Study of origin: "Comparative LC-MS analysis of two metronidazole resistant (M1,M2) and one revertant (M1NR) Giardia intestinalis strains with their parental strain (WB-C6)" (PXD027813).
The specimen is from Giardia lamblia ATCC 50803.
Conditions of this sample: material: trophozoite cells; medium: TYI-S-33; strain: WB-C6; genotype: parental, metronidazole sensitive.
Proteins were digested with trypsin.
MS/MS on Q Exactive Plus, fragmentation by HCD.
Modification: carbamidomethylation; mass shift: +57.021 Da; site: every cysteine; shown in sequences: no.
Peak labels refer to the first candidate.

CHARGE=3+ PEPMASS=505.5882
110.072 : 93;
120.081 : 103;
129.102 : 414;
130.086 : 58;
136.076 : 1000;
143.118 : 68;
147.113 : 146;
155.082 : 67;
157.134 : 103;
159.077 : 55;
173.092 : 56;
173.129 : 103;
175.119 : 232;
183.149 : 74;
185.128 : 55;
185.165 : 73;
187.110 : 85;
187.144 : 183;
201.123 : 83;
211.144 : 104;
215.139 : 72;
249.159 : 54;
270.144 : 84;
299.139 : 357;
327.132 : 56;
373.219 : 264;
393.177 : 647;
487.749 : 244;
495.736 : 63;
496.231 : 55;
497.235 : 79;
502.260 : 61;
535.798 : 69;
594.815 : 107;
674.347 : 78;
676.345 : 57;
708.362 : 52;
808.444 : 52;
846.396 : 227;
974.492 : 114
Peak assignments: y1 +R = 175.119 | y3 +PT = 373.219 | y3 2+ = 187.110 | y4 +E = 502.260 | y6 +TA = 674.347 | y8 +GD = 846.396 | y9 +K = 974.492 | y9 2+ = 487.749 | y11 2+ +TI = 594.815 | y12 2+ +Y = 676.345 | b2 +YY = 327.132 | a2 = 299.139 | internal-TA-H2O = 155.082 | internal-TA = 173.092 | internal-TI-CO = 187.144 | internal-TI = 215.139 | imm. Y = 136.076
What it could be: {"YYTIKGDTAEPTR": "99%"}
Modified residues: none
Molecular formula: C67H103N17O23
Calculated monoisotopic mass: 1513.7413 Da
Matched intensity: 55%
Bonds covered: 8 of 12
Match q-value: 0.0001
From protein: Ribosomal protein S27a (GL50803_0016298, A8BNY1)
Residues: 97-109
Taxon: Giardia intestinalis
Neutral mass: 1513.743 Da